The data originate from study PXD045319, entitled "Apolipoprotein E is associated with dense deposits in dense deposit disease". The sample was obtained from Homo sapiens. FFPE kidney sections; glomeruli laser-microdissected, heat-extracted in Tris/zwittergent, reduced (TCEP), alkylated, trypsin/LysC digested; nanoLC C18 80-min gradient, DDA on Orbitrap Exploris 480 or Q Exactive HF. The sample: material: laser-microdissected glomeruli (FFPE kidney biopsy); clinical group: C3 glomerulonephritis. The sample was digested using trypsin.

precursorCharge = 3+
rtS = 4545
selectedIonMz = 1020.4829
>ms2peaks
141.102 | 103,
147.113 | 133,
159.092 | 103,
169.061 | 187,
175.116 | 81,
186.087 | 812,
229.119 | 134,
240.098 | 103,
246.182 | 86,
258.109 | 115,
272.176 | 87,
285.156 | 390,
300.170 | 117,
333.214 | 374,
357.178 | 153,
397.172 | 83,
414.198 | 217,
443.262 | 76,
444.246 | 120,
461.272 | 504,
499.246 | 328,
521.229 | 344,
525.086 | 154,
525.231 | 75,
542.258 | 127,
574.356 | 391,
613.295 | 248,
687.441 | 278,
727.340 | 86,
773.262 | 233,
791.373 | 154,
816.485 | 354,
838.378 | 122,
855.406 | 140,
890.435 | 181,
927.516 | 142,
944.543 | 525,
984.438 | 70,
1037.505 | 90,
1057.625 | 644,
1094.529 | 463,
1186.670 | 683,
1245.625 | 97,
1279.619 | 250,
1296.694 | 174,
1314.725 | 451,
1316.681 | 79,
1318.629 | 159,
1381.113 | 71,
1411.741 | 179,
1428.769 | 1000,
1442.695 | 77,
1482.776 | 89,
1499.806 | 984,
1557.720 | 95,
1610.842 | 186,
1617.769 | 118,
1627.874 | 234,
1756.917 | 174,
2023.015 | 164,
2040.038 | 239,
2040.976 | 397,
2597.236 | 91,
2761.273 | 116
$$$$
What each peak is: 159.09 = imm(W) | 175.12 = y1 | 272.18 = a2 | 300.17 = b2 | 791.37 = y6 | 890.44 = y7 | 1037.51 = y8 | 1094.53 = y9 | 1245.63 = b10 | 1279.62 = y11 | 1316.68 = b11 | 1442.70 = y12 | 1557.72 = y13 | 1617.77 = b13 | 2597.24 = y22
Proposed peptide: LWYTLDRAPEAWDYGQGFVNEEMIR (confidence 0.90)
Modifications: none; Chemical formula: C140H199N35O41S; Calculated monoisotopic mass: 3058.4283 Da; Precursor error: -0.5 ppm; Share of listed intensity explained: 14%; Cleavages seen: 12 of 24; Taxon: Homo sapiens; Observed mass: 3058.427 Da; Stretches of unproven order: L1-W2, T4-E10, G15-Q16, N20-I24
Another precursor seems to contribute: GQVEQANQELQELIQSVK (2+, m/z 1021.03): 147.11 = y1 | 186.09 = b2 | 246.18 = y2 | 285.16 = b3 | 333.21 = y3 | 414.20 = b4 | 461.27 = y4 | 542.26 = b5 | 574.36 = y5 | 613.30 = b6 | 687.44 = y6 | 727.34 = b7 | 816.49 = y7 | 944.54 = y8 | 984.44 = b9 | 1057.63 = y9 | 1186.67 = y10 | 1314.73 = y11 | 1428.77 = y12 | 1499.81 = y13 | 1627.87 = y14 | 1756.92 = y15